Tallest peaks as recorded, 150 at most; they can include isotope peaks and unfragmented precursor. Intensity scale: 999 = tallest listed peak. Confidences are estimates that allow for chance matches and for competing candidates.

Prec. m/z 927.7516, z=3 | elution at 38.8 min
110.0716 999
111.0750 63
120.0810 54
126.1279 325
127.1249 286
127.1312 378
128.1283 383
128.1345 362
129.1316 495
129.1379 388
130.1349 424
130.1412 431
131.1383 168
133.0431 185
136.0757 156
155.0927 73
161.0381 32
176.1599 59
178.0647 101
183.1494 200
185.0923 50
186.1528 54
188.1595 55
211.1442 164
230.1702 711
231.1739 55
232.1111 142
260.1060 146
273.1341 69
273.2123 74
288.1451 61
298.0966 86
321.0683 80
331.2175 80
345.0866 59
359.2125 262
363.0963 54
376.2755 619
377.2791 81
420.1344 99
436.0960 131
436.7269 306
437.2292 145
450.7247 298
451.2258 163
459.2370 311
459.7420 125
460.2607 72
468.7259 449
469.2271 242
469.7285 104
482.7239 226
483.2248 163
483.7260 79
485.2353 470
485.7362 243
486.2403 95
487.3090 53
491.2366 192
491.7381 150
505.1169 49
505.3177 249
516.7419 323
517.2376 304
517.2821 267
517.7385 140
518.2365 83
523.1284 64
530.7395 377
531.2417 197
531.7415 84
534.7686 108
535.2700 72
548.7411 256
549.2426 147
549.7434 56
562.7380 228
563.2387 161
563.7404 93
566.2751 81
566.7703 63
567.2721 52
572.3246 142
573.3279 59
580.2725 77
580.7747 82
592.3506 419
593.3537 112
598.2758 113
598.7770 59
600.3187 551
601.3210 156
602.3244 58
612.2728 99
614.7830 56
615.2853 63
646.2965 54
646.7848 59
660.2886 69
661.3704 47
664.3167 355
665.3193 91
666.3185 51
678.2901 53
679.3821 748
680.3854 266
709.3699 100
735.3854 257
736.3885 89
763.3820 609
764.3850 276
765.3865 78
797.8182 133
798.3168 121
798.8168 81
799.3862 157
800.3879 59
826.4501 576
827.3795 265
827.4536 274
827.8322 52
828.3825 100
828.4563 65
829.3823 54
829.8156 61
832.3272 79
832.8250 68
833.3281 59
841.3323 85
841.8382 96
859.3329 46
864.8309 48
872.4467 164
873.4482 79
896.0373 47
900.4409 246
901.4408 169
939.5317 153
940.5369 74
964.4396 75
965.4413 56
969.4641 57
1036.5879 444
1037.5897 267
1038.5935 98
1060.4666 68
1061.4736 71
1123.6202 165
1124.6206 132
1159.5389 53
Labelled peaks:
immonium H: 110.0716
y4: 679.3821
whole tag: 230.1702
y1: 376.2755
b5-CH4SO: 763.3820
y5: 826.4501
b4-CH4SO: 600.3187
tag reporter: 129.1316
y7: 1036.5879
tag reporter: 130.1412
tag reporter: 130.1349
y3: 592.3506
tag reporter: 129.1379
tag reporter: 128.1283
tag reporter: 127.1312
tag reporter: 128.1345
b4: 664.3167
tag reporter: 126.1279
tag reporter: 127.1249
b5-CH4SO isotope: 764.3850
y5 isotope: 827.4536
b3: 517.2821
y7 isotope: 1037.5897
y4 isotope: 680.3854
b5: 827.3795
b1: 359.2125
y2: 505.3177
b6-CH4SO: 900.4409
b7++: 562.7380
b6++: 482.7239
internal PL-CO: 183.1494
immonium C(cam): 133.0431
b6-CH4SO isotope: 901.4408
tag reporter: 131.1383
y8: 1123.6202
internal PL: 211.1442
b6++ isotope: 483.2248
b7++ isotope: 563.2387
a5: 799.3862
immonium Y: 136.0757
b4-CH4SO isotope: 601.3210
y6: 939.5317
internal C(cam)V: 260.1060
internal C(cam)V-CO: 232.1111
y8 isotope: 1124.6206
internal C(cam)C(cam)D: 436.0960
y3 isotope: 593.3537
b5 isotope: 828.3825
internal C(cam)VC(cam): 420.1344
b8++: 612.2728
y7 2nd isotope: 1038.5935
b7++ 2nd isotope: 563.7404
b4 isotope: 665.3193
internal HC(cam): 298.0966
y1 isotope: 377.2791
a1: 331.2175
internal C(cam)C(cam): 321.0683
b6++ 2nd isotope: 483.7260
b5-CH4SO 2nd isotope: 765.3865
b6: 964.4396
y6 isotope: 940.5369
b2: 460.2607
b7-CH4SO isotope: 1061.4736
b7-CH4SO: 1060.4666
y5 2nd isotope: 828.4563
internal C(cam)C(cam)DS: 523.1284
immonium H isotope: 111.0750
b11++: 829.8156
a5 isotope: 800.3879
internal C(cam)DS-H2O: 345.0866
b4-CH4SO 2nd isotope: 602.3244
b6 isotope: 965.4413
whole tag isotope: 231.1739
immonium F: 120.0810
internal C(cam)DS: 363.0963
b5 2nd isotope: 829.3823
y2-H2O: 487.3090
b8-CH4SO: 1159.5389
b4 2nd isotope: 666.3185
internal SP: 185.0923
y4-H2O: 661.3704
What it could be:
- (tmt)-ETGM(ox)YHC(cam)VC(cam)C(cam)DSPLFSSEK(tmt), probability 0.99
Molecular formula: C111[13C]8H183N27[15N]2O39S4
Calculated monoisotopic mass: 2780.2320 Da
Intensity explained: 66%
Bonds covered: 16 of 18
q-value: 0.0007
Protein: Methionine-R-sulfoxide reductase B2, mitochondrial (Msrb2, Q78J03)
Residues: 77-95
Protein's organism: Mus musculus
Measured neutral mass: 2780.233 Da
Residues whose order the peaks leave open: C9-D11

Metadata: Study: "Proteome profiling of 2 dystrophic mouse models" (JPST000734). This sample is of Mus musculus origin. Sample details: strain: C57BL/6 background; material: tibialis anterior muscle; health: mixed: healthy and Duchenne muscular dystrophy models; multiplexed genotypes: wild type, mdx, mdx52 (3 mice each); fraction: IEF fraction 56. Enzyme: trypsin. Spectra were acquired by HCD fragmentation; the instrument was Q Exactive.